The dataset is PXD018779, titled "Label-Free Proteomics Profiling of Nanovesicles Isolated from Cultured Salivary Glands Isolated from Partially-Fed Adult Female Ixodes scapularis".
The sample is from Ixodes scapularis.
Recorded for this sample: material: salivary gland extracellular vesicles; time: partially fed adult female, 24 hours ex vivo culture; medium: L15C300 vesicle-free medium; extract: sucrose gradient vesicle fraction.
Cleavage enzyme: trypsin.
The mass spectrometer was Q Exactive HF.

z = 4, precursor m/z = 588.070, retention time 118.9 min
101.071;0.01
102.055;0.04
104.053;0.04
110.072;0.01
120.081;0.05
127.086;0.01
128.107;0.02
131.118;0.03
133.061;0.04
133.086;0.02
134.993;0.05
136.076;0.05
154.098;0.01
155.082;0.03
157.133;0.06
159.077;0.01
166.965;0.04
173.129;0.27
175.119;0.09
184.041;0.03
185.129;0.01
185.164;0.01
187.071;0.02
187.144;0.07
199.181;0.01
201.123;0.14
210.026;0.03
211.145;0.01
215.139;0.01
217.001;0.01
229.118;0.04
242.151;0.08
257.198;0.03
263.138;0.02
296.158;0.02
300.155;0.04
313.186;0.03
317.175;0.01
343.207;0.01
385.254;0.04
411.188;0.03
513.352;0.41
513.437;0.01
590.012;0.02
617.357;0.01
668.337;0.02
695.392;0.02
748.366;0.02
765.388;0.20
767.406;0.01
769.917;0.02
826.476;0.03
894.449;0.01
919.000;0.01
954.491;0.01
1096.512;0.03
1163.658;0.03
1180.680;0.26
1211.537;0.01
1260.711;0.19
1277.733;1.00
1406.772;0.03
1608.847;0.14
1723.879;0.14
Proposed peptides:
* SLLQALDAMEPPTRPTDKPLR: 99%
Mods: none | Calculated monoisotopic mass: 2348.2522 Da | Intensity explained: 75% | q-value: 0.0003 | Neutral mass: 2348.251 Da | Residues whose order the peaks leave open: S1-L2, L3-Q4, A8-M9, P12-R14, P15-D17, P19-L20
Explained peaks: 101.071 is Imm-Q; 102.055 is Imm-E; 104.053 is Imm-M; 157.133 is internal-AL-CO; 159.077 is internal-DA-CO; 173.129 is a2; 175.119 is y1; 185.129 is internal-AL; 187.071 is internal-DA; 201.123 is b2; 211.145 is internal-PL; 229.118 is internal-LD; 242.151 is internal-LQ; 300.155 is internal-ALD; 313.186 is internal-LQA; 385.254 is y3; 513.352 is y4; 668.337 is internal-PTRPTD; 826.476 is y7; 919.000 is y16(2+); 954.491 is y17(2+); 1163.658 is y10-NH3; 1180.680 is y10; 1260.711 is y11-NH3; 1277.733 is y11; 1406.772 is y12; 1608.847 is y14; 1723.879 is y15